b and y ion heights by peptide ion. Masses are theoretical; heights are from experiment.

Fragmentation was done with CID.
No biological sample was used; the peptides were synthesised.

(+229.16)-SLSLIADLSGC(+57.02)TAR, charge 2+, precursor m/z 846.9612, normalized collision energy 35
317.20|15% (b1)
347.20|4% (y3)
430.29|18% (b2)
475.72|2% (y9++)
507.23|3% (y4)
517.32|38% (b3)
532.26|3% (y10++)
564.26|12% (y5)
588.81|17% (y11++)
630.40|49% (b4)
632.32|4% (y12++)
651.29|10% (y6)
688.86|12% (y13++)
743.49|63% (b5)
764.37|100% (y7)
814.52|96% (b6)
879.40|20% (y8)
929.55|99% (b7)
950.44|42% (y9)
1042.63|16% (b8)
1063.52|26% (y10)
1129.67|9% (b9)
1176.60|17% (y11)
1186.69|4% (b10)
1263.64|19% (y12)
1376.72|8% (y13)
1447.77|3% (b12)
1518.80|9% (b13)

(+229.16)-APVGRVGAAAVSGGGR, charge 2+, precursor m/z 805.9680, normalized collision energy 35
301.21|78% (b1)
346.18|9% (y4)
373.20|6% (y9++)
398.26|9% (b2)
433.22|16% (y5)
469.29|9% (b8++)
497.33|19% (b3)
504.81|3% (b9++)
532.28|12% (y6)
540.33|19% (b10++)
554.35|9% (b4)
557.81|9% (y13++)
589.86|22% (b11++)
603.32|16% (y7)
633.38|19% (b12++)
655.87|100% (y15++)
661.89|16% (b13++)
674.36|16% (y8)
690.40|22% (b14++)
710.45|44% (b5)
718.91|59% (b15++)
745.40|12% (y9)
802.42|3% (y10)
809.52|3% (b6)
866.54|6% (b7)
901.48|75% (y11)
937.58|6% (b8)
1008.62|12% (b9)
1057.59|6% (y12)
1079.65|19% (b10)
1114.61|3% (y13)
1178.72|25% (b11)
1265.75|9% (b12)
1310.73|19% (y15)
1322.77|9% (b13)
1379.80|6% (b14)
1436.82|59% (b15)

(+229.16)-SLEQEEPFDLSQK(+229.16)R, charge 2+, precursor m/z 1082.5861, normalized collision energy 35
317.20|2% (b1)
430.29|4% (b2)
532.38|3% (y2)
559.33|16% (b3)
610.35|4% (y8++)
660.44|2% (y3)
674.87|2% (y9++)
687.39|13% (b4)
739.40|1% (y10++)
747.47|8% (y4)
803.43|6% (y11++)
816.43|28% (b5)
860.55|100% (y5)
867.95|1% (y12++)
924.49|5% (y13++)
945.47|53% (b6)
975.58|8% (y6)
995.53|9% (b13++)
1042.53|4% (b7)
1122.65|1% (y7)
1189.59|5% (b8)
1219.70|51% (y8)
1304.62|86% (b9)
1348.74|19% (y9)
1417.70|7% (b10)
1477.78|7% (y10)
1504.74|1% (b11)
1605.84|7% (y11)
1632.80|2% (b12)
1734.89|5% (y12)
1847.97|2% (y13)
1990.05|8% (b13)

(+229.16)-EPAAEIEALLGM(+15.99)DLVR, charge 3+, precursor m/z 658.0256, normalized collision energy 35
274.19|11% (y2)
359.21|1% (b1)
387.27|3% (y3)
410.22|1% (y7++)
466.77|4% (y8++)
502.30|8% (y4)
527.30|4% (b3)
566.81|2% (y10++)
598.34|2% (b4)
623.35|2% (y11++)
649.33|23% (y5)
706.36|100% (y6)
727.38|6% (b5)
807.43|1% (y15++)
819.44|21% (y7)
840.47|3% (b6)
932.52|4% (y8)
969.51|2% (b7)
1003.56|2% (y9)
1040.55|6% (b8)
1153.63|4% (b9)
1266.71|2% (b10)

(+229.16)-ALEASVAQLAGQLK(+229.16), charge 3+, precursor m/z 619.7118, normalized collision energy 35
376.28|100% (y1)
429.78|4% (y6++)
489.36|43% (y2)
543.33|6% (b3)
657.90|8% (y11++)
674.44|59% (y4)
701.40|2% (b5)
745.48|24% (y5)
800.47|10% (b6)
858.56|2% (y6)
871.51|6% (b7)
999.57|8% (b8)
1112.65|2% (b9)

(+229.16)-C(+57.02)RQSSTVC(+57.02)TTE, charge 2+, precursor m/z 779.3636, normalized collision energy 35
249.11|2% (y2)
350.16|1% (y3)
390.20|6% (b1)
424.72|2% (b5++)
475.24|22% (b6++)
510.19|26% (y4)
524.77|30% (b7++)
546.30|12% (b2)
604.79|93% (b8++)
655.31|62% (b9++)
674.36|36% (b3)
705.84|90% (b10++)
710.30|5% (y6)
761.39|100% (b4)
797.33|7% (y7)
848.42|8% (b5)
949.47|15% (b6)
1012.43|3% (y9)
1048.54|54% (b7)
1168.53|9% (y10)
1208.57|4% (b8)
1309.62|6% (b9)

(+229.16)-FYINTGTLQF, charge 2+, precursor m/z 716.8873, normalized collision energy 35
294.14|32% (y2)
377.24|5% (b1)
407.23|11% (y3)
508.28|5% (y4)
540.30|10% (b2)
565.30|6% (y5)
653.39|39% (b3)
666.35|27% (y6)
767.43|39% (b4)
780.39|19% (y7)
868.48|18% (b5)
893.47|5% (y8)
925.50|13% (b6)
1026.55|68% (b7)
1056.54|5% (y9)
1139.63|100% (b8)

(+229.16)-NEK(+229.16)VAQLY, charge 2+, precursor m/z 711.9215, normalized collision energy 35
344.21|2% (b1)
465.29|11% (b4++)
473.26|6% (b2)
500.81|17% (b5++)
564.84|100% (b6++)
621.38|50% (b7++)
830.51|3% (b3)
929.58|4% (b4)
950.59|5% (y6)
1000.62|7% (b5)
1079.63|2% (y7)
1128.68|2% (b6)

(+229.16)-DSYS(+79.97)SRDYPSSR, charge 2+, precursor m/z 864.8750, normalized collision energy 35
345.20|22% (b1)
432.23|2% (b2)
446.24|8% (y4)
595.29|3% (b3)
609.30|100% (y5)
690.79|3% (b9++)
692.78|4% (y11++)
724.33|5% (y6)
734.30|1% (b10++)
762.29|2% (b4)
777.82|6% (b11++)
849.32|2% (b5)
880.43|2% (y7)
967.46|6% (y8)
1005.42|5% (b6)
1120.45|46% (b7)
1134.46|2% (y9)
1283.51|5% (b8)
1384.55|19% (y11)

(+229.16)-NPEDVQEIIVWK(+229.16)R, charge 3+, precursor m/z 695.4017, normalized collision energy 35
344.21|18% (b1)
359.73|1% (y3++)
409.27|2% (y4++)
465.81|3% (y5++)
522.35|28% (y6++)
532.38|3% (y2)
570.31|6% (b3)
586.87|5% (y7++)
650.90|6% (y8++)
685.34|32% (b4)
700.43|13% (y9++)
718.46|10% (y3)
757.95|12% (y10++)
784.40|11% (b5)
817.52|11% (y4)
822.47|3% (y11++)
871.00|100% (y12++)
912.46|6% (b6)
930.61|10% (y5)
955.54|15% (b12++)
1041.51|17% (b7)
1043.69|6% (y6)
1154.59|5% (b8)
1172.74|4% (y7)
1267.67|2% (b9)
1300.79|1% (y8)
1366.74|2% (b10)